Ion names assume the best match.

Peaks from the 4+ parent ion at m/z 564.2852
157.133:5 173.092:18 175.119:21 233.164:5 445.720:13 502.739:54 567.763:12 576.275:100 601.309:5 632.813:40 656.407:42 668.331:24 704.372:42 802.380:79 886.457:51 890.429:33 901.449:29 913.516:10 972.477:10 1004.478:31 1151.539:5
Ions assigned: y_10^2+ = 576.275; b_8-H2O = 802.380; y_9^2+ = 502.739; y_6 = 704.372; y_11^2+ = 632.813; y_8 = 890.429; y_9 = 1004.478; b_9-H2O = 901.449; y_12^2+ = 668.331; y_1 = 175.119; a_2 = 173.092; y_8^2+ = 445.720; y_10-NH3^2+ = 567.763; b_10-H2O = 972.477; y_10 = 1151.539; b_6-H2O = 601.309
Peptide call: EAPLHASNVAIFNGETNKADR
Probability correct: 90%
Modified residues: none | Molecular formula: C96H152N30O33 | Monoisotopic mass: 2253.1138 Da | Precursor mass error: -0.9 ppm | Protein: Large ribosomal subunit protein uL24 (rplX, Q88QM4) | Position in protein: 61-81 | Species: Pseudomonas putida | Measured neutral mass: 2253.112 Da | Residues the ladder does not order: E1-V9, G14-E15, T16-D20

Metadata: Species sampled: Pseudomonas putida KT2440. Sample conditions: strain: PaW85 (KT2440 isogenic); material: whole cells; genotype: wild type; medium: M9 glucose + casamino acids; time: mid-log phase. The protease used was trypsin. Acquired on LTQ Orbitrap XL.